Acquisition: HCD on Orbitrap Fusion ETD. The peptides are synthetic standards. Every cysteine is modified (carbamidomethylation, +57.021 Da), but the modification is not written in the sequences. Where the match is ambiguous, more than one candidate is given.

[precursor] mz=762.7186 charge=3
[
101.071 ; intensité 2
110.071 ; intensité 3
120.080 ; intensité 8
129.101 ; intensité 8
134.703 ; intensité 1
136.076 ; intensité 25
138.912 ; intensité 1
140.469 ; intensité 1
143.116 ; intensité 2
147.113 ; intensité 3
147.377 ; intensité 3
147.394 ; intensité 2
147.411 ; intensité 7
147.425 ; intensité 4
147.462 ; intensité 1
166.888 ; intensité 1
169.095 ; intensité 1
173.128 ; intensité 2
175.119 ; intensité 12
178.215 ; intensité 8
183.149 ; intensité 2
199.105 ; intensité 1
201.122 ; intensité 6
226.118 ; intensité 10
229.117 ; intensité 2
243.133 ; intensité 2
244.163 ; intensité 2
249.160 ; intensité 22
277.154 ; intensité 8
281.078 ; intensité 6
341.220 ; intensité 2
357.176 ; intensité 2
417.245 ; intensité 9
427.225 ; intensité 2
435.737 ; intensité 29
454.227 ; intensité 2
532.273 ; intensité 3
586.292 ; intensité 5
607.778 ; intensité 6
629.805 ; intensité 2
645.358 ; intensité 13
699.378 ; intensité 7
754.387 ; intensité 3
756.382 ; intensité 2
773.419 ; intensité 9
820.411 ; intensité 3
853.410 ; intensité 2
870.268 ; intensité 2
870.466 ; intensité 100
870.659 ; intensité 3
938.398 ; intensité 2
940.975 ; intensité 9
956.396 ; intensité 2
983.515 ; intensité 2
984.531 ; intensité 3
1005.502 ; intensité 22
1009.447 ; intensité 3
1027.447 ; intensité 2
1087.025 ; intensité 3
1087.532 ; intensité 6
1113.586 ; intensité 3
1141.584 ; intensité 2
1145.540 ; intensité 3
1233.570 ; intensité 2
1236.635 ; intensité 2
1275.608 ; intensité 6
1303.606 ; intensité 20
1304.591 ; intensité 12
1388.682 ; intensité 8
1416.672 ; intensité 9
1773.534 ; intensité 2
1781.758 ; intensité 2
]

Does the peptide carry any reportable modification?
The answer is no.

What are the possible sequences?
LYEYAREGYSALPQLDIER (confidence 0.99)

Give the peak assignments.
175.119: y1
417.245: y3
532.273: y4
645.358: y5
773.419: y6
870.466: y7
435.737: y7^2+
940.975: y16^2+
1005.502: y17^2+
1087.025: y18^2+
277.154: b2
1145.540: b9
1303.606: b11
1416.672: b12
756.382: y6-NH3
427.225: y7-NH3^2+
454.227: b7-H2O^2+
607.778: b10-H2O^2+
249.160: a2
1275.608: a11
1388.682: a12
201.122: LD-CO internal
226.118: PQ internal
229.117: LD internal
243.133: IE internal
357.176: QLD internal
101.071: Imm-Q
136.076: Imm-Y
1087.532: y18^2+ M+1
1304.591: b11 M+1